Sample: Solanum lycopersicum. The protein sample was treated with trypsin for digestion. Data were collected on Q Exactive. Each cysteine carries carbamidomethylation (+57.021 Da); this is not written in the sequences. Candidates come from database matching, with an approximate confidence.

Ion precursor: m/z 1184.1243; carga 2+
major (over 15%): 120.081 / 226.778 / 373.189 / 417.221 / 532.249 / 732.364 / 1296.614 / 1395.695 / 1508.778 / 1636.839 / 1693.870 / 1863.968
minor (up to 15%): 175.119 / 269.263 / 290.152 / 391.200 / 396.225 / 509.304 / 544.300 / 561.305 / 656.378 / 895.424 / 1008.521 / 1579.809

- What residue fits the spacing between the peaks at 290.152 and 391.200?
  The separation is 101.048, consistent with threonine (T) at residue mass 101.048.

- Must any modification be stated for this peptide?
  No modifications to list.

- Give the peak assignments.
  175.119 = y1, 417.221 = y4, 532.249 = y5, 732.364 = y7, 895.424 = y8, 1008.521 = y9, 1296.614 = y12, 1395.695 = y13, 1508.778 = y14, 1579.809 = y15, 1636.839 = y16, 1693.870 = y17, 1863.968 = y19, 290.152 = b3, 391.200 = b4, 561.305 = b6, 373.189 = b4-H2O, 656.378 = b7-H2O, 120.081 = imm(F)

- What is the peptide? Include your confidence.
  #1 AAFTLGLGGALVNSSLYTVDGGQR (prob. 0.99)

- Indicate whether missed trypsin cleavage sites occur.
  There are none.

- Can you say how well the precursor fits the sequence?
  The theoretical m/z is 1184.1188, which gives an error of +4.7 ppm.